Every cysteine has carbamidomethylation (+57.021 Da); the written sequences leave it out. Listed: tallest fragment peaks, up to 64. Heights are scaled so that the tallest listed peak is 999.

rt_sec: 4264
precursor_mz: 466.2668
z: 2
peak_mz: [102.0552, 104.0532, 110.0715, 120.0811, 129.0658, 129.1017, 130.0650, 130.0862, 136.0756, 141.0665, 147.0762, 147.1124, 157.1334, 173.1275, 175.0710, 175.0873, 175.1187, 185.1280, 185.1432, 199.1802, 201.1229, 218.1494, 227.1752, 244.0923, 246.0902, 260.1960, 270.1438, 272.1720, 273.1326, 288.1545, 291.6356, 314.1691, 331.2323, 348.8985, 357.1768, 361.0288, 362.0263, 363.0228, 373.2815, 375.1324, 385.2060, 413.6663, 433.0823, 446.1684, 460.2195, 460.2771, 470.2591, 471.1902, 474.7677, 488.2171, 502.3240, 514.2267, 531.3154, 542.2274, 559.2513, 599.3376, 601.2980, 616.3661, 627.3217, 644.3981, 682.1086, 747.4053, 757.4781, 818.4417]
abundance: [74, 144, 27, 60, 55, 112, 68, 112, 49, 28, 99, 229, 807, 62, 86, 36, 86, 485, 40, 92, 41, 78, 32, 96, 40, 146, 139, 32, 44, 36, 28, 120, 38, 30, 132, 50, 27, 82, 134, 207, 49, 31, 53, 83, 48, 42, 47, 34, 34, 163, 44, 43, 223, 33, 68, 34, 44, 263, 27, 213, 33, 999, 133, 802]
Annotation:
- 147.1124: y1 +K
- 260.1960: y2 +L
- 373.2815: y3 +L
- 502.3240: y4 +E
- 616.3661: y5 +N
- 747.4053: y6 +M
- 818.4417: y7 +A
- 185.1280: b2 +LA
- 559.2513: b5 +MNE
- 129.1017: y1-H2O
- 130.0862: y1-NH3
- 599.3376: y5-NH3
- 542.2274: b5-NH3
- 157.1334: a2
- 199.1802: int. LL-CO
- 227.1752: int. LL
- 244.0923: int. NE
- 246.0902: int. MN
- 357.1768: int. NEL
- 375.1324: int. MNE
- 446.1684: int. AMNE
- 470.2591: int. NELL
- 488.2171: int. MNEL
- 102.0552: imm. E
- 104.0532: imm. M
Proposed sequence: LAMNELLK
P(correct): 99%
Mods: none; Theoretical neutral mass: 930.5208 Da; Mass error: -1.9 ppm; Explained intensity: 69%; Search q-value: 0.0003

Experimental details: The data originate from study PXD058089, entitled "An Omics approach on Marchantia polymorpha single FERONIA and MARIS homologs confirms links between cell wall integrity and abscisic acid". The sample was obtained from Marchantia polymorpha. Experimental condition: run type: fraction series; material: thallus with rhizoids; pooled conditions: Tak-1, Tak-2, Mpfer-1, Mpmri-1; extract: strong cation exchange fractionation; fraction: SCX fraction 6. Peptides were produced with trypsin as the protease. Run on Q Exactive Plus, fragmented with HCD.